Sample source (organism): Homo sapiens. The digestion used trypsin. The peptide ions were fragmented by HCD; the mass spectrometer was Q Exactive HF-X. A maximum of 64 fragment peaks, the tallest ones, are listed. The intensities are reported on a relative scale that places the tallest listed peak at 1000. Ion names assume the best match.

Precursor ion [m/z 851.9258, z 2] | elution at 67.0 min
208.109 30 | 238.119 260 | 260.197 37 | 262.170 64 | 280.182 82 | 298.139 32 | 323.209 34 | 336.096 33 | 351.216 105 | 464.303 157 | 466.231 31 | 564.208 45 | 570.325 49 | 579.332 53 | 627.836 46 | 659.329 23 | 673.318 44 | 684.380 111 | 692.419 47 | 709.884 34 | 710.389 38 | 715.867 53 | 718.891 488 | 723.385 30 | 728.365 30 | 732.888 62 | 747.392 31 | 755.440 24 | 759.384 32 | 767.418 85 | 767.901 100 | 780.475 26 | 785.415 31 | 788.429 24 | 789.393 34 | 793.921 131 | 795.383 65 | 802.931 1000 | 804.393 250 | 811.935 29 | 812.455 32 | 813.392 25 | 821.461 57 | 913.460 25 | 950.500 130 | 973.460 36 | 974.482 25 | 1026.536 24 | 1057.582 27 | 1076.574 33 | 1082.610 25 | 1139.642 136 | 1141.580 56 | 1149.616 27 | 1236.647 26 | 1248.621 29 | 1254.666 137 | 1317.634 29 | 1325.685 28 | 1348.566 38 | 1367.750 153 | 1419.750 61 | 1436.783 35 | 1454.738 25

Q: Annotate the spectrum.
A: y2 280.182, y3 351.216, y4 464.303, y5 579.332, y6 692.419, y7 821.461, y8 950.500, y9 1082.610, y10 1139.642, y10++ 570.325, y11 1254.666, y11++ 627.836, y12 1367.750, y12++ 684.380, b3 336.096, b5 564.208, y2-H2O 262.170, y11-H2O 1236.647, y13-H3PO4 1436.783, y13-H3PO4++ 718.891, y14-H3PO4++ 767.418, b3-H3PO4 238.119, b5-H3PO4 466.231, b9-H3PO4 913.460, b10-H3PO4 1026.536, b11-H3PO4 1141.580, b13-H3PO4 1325.685, b14-H3PO4 1454.738, precursor-H3PO4++ 802.931

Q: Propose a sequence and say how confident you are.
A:
#1 APS(+79.97)IDGK(+4.03)EELDLAEK(+4.03), probability 0.99